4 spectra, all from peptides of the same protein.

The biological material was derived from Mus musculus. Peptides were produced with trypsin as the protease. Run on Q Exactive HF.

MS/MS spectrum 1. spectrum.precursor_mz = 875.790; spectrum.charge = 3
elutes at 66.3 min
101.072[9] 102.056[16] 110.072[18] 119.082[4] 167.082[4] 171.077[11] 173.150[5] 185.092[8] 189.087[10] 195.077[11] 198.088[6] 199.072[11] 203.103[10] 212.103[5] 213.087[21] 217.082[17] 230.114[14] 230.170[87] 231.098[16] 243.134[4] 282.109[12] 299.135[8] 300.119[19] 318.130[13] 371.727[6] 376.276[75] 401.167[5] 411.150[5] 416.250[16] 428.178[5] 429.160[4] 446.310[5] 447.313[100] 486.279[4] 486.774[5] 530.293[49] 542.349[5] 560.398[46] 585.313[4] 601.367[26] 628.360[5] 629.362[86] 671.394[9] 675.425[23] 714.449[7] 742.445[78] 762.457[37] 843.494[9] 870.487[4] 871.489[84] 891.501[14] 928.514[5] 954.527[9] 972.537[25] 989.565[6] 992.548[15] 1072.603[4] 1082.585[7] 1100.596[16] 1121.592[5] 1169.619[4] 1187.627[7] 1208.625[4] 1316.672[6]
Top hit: (tmt)-WNVLETQSETSETESDIAK(tmt), probability 0.90
Fragment matches: 376.276 (y1) | 447.313 (y2) | 560.398 (y3) | 675.425 (y4) | 762.457 (y5) | 891.501 (y6) | 992.548 (y7) | 1121.592 (y8) | 1208.625 (y9) | 416.250 (b1) | 530.293 (b2) | 629.362 (b3) | 742.445 (b4) | 871.489 (b5) | 972.537 (b6) | 1100.596 (b7) | 1187.627 (b8) | 1316.672 (b9) | 954.527 (b6-H2O) | 1082.585 (b7-H2O) | 1169.619 (b8-H2O) | 601.367 (a3) | 714.449 (a4) | 843.494 (a5) | 1072.603 (a7) | 171.077 (internal TS-H2O) | 189.087 (internal TS) | 199.072 (internal SE-H2O) | 203.103 (internal ET-CO) | 212.103 (internal TQ-H2O) | 213.087 (internal ET-H2O) | 217.082 (internal SE) | 230.114 (internal TQ) | 231.098 (internal ET) | 243.134 (internal LE) | 300.119 (internal SET-H2O) | 318.130 (internal SET) | 101.072 (imm(Q)) | 102.056 (imm(E)) | 230.170 (intact tag)

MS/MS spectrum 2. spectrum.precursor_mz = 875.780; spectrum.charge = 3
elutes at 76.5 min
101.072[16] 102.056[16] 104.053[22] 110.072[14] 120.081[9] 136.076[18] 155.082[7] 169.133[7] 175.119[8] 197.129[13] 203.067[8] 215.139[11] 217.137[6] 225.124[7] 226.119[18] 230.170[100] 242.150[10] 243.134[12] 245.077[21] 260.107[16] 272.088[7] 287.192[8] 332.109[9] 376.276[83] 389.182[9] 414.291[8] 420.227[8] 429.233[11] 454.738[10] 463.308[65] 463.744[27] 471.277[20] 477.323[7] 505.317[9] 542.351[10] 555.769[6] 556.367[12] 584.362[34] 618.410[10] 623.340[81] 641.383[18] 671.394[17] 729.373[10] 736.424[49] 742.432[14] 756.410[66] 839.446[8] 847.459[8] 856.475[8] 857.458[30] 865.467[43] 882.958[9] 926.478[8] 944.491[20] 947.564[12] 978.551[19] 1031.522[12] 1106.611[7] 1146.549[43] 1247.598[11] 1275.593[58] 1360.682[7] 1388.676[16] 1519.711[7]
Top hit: (tmt)-GPSLGDTSSDELMQLELC(cam)SK(tmt), probability 0.99
Fragment matches: 376.276 (y1) | 463.308 (y2) | 623.340 (y3) | 736.424 (y4) | 865.467 (y5) | 978.551 (y6) | 1106.611 (y7) | 287.192 (b1) | 471.277 (b3) | 584.362 (b4) | 641.383 (b5) | 756.410 (b6) | 857.458 (b7) | 944.491 (b8) | 1031.522 (b9) | 1146.549 (b10) | 1275.593 (b11) | 1388.676 (b12) | 1519.711 (b13) | 847.459 (y5-H2O) | 839.446 (b7-H2O) | 926.478 (b8-H2O) | 556.367 (a4) | 1247.598 (a11) | 1360.682 (a12) | 203.067 (internal SD) | 215.139 (internal EL-CO) | 225.124 (internal EL-H2O) | 242.150 (internal QL) | 243.134 (internal EL) | 245.077 (internal DE) | 260.107 (internal MQ) | 332.109 (internal SDE) | 101.072 (imm(Q)) | 102.056 (imm(E)) | 104.053 (imm(M)) | 230.170 (intact tag)

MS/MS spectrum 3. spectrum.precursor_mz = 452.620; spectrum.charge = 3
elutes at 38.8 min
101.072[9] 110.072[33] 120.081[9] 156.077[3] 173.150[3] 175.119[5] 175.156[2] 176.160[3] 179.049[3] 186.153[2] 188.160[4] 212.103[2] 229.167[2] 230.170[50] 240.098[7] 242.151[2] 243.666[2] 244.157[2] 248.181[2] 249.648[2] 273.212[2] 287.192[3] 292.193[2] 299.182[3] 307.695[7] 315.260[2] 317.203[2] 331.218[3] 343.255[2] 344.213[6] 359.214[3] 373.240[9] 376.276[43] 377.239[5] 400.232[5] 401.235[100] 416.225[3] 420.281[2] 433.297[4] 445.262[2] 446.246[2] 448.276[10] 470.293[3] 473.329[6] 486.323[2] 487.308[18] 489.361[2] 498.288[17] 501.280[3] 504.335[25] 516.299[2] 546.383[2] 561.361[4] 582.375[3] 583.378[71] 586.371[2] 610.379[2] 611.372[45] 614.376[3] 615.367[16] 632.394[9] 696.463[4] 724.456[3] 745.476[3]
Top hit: (tmt)-GGGPILQQK(tmt), probability 0.99
Fragment matches: 376.276 (y1) | 504.335 (y2) | 632.394 (y3) | 745.476 (y4) | 373.240 (y4^2+) | 287.192 (b1) | 344.213 (b2) | 401.235 (b3) | 498.288 (b4) | 611.372 (b5) | 724.456 (b6) | 486.323 (y2-H2O) | 487.308 (y2-NH3) | 244.157 (y2-NH3^2+) | 615.367 (y3-NH3) | 470.293 (a4) | 583.378 (a5) | 696.463 (a6) | 212.103 (internal GGP) | 242.151 (internal LQ) | 101.072 (imm(Q)) | 230.170 (intact tag)

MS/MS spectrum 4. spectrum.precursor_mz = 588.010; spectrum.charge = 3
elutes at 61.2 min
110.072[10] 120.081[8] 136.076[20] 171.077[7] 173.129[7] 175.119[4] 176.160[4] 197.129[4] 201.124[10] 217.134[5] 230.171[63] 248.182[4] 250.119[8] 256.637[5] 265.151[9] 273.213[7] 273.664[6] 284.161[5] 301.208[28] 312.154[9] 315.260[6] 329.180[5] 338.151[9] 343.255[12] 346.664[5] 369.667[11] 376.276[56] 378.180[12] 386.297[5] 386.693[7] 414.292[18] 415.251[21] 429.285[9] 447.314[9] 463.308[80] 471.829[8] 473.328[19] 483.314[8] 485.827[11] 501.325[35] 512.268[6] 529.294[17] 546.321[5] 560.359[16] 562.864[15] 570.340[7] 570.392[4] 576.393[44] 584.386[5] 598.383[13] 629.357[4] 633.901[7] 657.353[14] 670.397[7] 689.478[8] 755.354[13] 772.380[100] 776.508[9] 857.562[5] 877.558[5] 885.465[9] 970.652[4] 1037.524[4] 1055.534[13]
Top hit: (tmt)-ANNQDLTSLLSK(tmt), probability 0.99
Fragment matches: 376.276 (y1) | 463.308 (y2) | 576.393 (y3) | 689.478 (y4) | 776.508 (y5) | 877.558 (y6) | 301.208 (b1) | 415.251 (b2) | 529.294 (b3) | 657.353 (b4) | 772.380 (b5) | 885.465 (b6) | 512.268 (b3-NH3) | 755.354 (b5-NH3) | 1055.534 (b8-H2O) | 273.213 (a1) | 629.357 (a4) | 173.129 (internal SL-CO) | 201.124 (internal SL) | 230.171 (intact tag)

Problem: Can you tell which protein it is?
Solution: Protein phosphatase 1 regulatory subunit 3A (Ppp1r3a, Q99MR9).

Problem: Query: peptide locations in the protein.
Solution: GPSLGDTSSDELMQLELCSK (413-432), ANNQDLTSLLSK (542-553), WNVLETQSETSETESDIAK (632-650), GGGPILQQK (959-967).

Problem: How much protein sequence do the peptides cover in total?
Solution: 60 out of 1089 residues (6%).